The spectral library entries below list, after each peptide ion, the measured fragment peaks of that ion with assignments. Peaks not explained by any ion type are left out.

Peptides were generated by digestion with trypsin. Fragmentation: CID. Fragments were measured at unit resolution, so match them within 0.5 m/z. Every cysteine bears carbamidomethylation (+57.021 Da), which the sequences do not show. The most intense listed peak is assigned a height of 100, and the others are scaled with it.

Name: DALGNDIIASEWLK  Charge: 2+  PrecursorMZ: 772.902
446.18  26 (y3)
575.20  36 (y4)
662.27  66 (y5)
663.24  37 (y5 isotope)
680.00  81 (y12 2+)
699.23  35 (b7)
733.28  100 (y6)
734.32  56 (y6 isotope)
763.85  37 (precursor-H2O 2+)
795.27  29 (b8-NH3)
812.27  33 (b8)
846.33  86 (y7)
847.28  45 (y7 isotope)
883.37  29 (b9)
959.53  33 (y8)
1245.49  34 (y11)
Probability correct: 99%

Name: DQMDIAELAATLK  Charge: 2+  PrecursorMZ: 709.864
244.09  26 (b2)
361.10  25 (y3)
432.24  73 (y4)
490.00  15 (b4)
503.28  28 (y5)
603.12  55 (b5)
674.12  33 (b6)
700.95  58 (precursor-H2O 2+)
745.32  28 (y7)
816.28  100 (y8)
817.41  36 (y8 isotope)
916.18  24 (b8)
987.37  42 (b9)
1044.38  28 (y10)
1045.35  22 (y10 isotope)
1058.55  15 (b10)
1175.50  38 (y11)
1176.39  31 (y11 isotope)
Probability correct: 99%

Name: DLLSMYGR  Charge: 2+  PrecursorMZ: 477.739
201.13  35 (a2)
229.08  44 (b2)
232.09  10 (y2)
342.14  45 (b3)
363.62  13 (y6 2+)
395.13  31 (y3)
396.20  6 (y3 isotope)
429.12  23 (b4)
430.09  5 (b4 isotope)
468.74  50 (precursor-H2O 2+)
526.15  30 (y4)
527.14  4 (y4 isotope)
542.15  15 (b5-H2O)
560.19  70 (b5)
561.25  9 (b5 isotope)
613.19  100 (y5)
614.12  34 (y5 isotope)
723.19  5 (b6)
726.31  51 (y6)
727.28  30 (y6 isotope)
Probability correct: 99%